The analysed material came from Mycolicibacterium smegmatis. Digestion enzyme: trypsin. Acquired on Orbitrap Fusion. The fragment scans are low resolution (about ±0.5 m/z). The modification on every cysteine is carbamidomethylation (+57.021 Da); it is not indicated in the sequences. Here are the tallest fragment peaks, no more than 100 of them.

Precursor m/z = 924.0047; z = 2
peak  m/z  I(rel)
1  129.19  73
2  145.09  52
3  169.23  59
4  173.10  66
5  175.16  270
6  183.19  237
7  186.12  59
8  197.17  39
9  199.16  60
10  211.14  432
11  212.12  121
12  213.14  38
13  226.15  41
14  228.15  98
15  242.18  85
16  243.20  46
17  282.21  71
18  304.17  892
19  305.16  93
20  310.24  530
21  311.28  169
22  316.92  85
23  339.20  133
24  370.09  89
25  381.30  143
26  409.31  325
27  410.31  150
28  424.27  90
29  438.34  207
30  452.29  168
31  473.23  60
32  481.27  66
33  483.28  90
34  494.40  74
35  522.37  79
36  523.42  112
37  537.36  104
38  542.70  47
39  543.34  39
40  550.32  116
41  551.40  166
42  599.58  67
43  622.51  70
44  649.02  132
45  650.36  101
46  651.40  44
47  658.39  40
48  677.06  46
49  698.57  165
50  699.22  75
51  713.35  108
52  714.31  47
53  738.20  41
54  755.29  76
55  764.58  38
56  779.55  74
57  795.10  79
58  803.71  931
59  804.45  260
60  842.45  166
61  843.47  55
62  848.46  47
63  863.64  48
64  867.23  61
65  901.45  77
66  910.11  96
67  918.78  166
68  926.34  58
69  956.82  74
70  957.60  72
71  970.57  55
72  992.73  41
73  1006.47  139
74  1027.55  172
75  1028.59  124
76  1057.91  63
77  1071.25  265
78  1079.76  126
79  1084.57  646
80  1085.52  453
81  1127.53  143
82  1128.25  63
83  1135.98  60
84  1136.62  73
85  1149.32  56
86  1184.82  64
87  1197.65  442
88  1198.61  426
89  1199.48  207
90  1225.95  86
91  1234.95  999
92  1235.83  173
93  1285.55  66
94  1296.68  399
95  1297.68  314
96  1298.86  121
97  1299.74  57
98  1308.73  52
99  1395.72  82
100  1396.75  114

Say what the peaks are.
803.71 y16++; 1084.57 y11; 1085.52 y11 13C; 1197.65 y12; 1296.68 y13; 1297.68 y13 13C; 175.16 y1; 1027.55 y10; 452.29 b5; 842.45 y8; 551.40 b6; 698.57 y14++; 339.20 b4; 649.02 y13++; 1028.59 y10 13C; 550.32 y6; 523.42 a6; 713.35 y7; 650.36 b7; 424.27 a5; 242.18 b3; 1395.72 y14; 129.19 b2; 622.51 a7; 843.47 y8 13C; 970.57 y9; 714.31 y7 13C; 651.40 b7 13C

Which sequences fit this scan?
AGIPLVVLGGKEYGSGSSR (almost certain)

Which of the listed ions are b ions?
b2, b3, b4, b5, b6 and b7.

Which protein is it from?
Aconitate hydratase A (acnA, A0QX20), residues 806 to 824.